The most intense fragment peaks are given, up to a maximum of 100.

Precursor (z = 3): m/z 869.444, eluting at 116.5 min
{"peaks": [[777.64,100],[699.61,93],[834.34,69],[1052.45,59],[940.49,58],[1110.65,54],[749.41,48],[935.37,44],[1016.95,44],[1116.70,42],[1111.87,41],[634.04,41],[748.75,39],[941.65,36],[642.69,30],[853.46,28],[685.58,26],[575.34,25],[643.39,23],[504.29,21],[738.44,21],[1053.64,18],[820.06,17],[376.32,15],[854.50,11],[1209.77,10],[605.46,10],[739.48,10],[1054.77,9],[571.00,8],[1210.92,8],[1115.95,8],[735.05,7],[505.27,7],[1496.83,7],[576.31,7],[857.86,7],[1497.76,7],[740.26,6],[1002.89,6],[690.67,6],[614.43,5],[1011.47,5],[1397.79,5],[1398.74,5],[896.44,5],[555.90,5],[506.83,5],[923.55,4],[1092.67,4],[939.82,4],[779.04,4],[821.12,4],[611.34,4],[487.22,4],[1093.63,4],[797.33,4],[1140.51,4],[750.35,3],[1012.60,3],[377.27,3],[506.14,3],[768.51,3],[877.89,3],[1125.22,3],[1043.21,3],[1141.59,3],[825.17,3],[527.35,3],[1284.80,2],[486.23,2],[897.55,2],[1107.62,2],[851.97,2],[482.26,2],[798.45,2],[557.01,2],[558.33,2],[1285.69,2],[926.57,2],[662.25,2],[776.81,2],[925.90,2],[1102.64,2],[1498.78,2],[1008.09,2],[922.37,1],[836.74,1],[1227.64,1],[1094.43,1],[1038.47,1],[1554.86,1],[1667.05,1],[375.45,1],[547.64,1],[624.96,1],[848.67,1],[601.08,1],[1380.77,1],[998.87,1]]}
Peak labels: y1 (376.32) | y2 (504.29) | y3 (575.34) | y4 (738.44) | y5 (853.46) | y6 (940.49) | y7++ (527.35) | y8 (1110.65) | y8++ (555.90) | y9 (1209.77) | y9++ (605.46) | b2 (482.26) | b3 (611.34) | b4 (797.33) | b5 (896.44) | b6 (1011.47) | b7 (1140.51) | b7++ (571.00) | b8++ (614.43) | b9++ (642.69) | b10 (1397.79) | b10++ (699.61) | b11 (1496.83) | b11++ (748.75) | b12++ (777.64) | b13++ (834.34) | b15++ (935.37) | b16++ (1016.95) | b17++ (1052.45) | b18++ (1115.95) | y6-NH3 (923.55) | y8-H2O (1092.67) | b9-H2O++ (634.04) | b12-H2O++ (768.51) | y1 iso1 (377.27) | y2 iso1 (505.27) | y3 iso1 (576.31) | y4 iso1 (739.48) | y5 iso1 (854.50) | b5 iso1 (897.55) | y6 iso1 (941.65) | b6 iso1 (1012.60) | b7 iso1 (1141.59) | y9 iso1 (1210.92) | b10 iso1 (1398.74) | b11 iso1 (1497.76)
Rank 1: (tmt)-DHEWVDESGLVGISDYAQK(tmt) (confident)
Share of listed intensity explained: 73%
Cleavages seen: 17 of 18
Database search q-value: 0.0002
Taxon: Paratrimastix pyriformis
Residues the ladder does not order: D1-H2

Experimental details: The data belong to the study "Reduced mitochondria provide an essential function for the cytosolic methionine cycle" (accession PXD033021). Species sampled: Paratrimastix pyriformis. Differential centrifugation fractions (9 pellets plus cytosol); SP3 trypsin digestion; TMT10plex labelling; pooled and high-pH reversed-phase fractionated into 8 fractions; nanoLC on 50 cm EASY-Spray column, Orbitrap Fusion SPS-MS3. Experimental condition: material: cells; tmt channels: differential centrifugation subcellular fractions (LOPIT). Digestion protease: trypsin. Fragment spectra were generated by CID and measured on Orbitrap Fusion. Fragments were measured at unit resolution, so match them within 0.5 m/z.